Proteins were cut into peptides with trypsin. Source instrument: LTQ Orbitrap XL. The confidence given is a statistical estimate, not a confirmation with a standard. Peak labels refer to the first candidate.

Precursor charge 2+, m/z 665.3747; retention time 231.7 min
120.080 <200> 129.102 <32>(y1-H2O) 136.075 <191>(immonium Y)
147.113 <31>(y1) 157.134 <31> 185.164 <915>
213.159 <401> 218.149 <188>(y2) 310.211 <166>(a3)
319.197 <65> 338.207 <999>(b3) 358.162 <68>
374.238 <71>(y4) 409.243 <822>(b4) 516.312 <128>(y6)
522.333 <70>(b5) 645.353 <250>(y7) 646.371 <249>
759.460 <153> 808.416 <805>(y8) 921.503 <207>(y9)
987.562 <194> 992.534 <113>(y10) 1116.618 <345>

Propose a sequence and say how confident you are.
[Gln->pyro-Glu]-QLIALYEAAGVAK
Assignment confidence: 99%
Alternatives: nothing close

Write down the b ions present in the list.
b3, b4 and b5.

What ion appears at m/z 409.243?
m/z 409.243 is labelled b4, which refers to the first 4 residues (QLIA), charge 1+.